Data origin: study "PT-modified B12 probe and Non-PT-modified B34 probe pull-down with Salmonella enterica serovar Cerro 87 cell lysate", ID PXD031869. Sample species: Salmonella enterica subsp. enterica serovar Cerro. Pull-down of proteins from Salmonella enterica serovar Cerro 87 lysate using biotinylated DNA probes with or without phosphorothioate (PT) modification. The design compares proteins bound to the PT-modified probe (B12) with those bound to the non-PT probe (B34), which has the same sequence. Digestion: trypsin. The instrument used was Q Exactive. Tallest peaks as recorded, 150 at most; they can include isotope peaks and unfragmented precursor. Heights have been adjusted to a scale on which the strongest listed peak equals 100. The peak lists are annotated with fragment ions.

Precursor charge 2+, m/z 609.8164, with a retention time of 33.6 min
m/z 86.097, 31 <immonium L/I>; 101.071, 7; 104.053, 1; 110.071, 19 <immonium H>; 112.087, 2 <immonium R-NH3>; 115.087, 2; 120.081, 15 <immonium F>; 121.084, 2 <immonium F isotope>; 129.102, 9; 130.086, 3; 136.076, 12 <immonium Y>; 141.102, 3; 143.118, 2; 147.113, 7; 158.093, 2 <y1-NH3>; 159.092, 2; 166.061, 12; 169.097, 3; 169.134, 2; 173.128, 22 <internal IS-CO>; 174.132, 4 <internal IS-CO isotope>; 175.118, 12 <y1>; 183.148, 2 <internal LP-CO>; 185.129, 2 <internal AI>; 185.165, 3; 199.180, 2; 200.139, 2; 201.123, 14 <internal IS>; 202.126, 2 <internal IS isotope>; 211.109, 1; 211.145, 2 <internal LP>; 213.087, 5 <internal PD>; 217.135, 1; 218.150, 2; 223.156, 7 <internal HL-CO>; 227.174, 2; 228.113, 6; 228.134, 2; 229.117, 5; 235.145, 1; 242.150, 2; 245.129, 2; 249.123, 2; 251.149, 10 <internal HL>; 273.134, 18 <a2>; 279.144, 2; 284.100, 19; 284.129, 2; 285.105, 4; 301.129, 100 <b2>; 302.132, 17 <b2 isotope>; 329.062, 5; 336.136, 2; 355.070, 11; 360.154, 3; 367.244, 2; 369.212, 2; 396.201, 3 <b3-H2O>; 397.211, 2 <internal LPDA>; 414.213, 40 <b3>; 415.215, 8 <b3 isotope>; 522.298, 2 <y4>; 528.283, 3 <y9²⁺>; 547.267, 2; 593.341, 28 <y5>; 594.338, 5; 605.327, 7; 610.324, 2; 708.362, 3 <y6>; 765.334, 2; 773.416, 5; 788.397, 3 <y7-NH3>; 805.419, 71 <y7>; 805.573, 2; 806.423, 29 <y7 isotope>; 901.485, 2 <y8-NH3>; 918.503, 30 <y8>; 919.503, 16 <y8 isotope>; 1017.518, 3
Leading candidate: YHLPDAISFR - 99%
Precursor error: -0.9 ppm
Matched intensity: 77%
Cleavages seen: 7 of 9
Order not fixed by the main ion series: I7-F9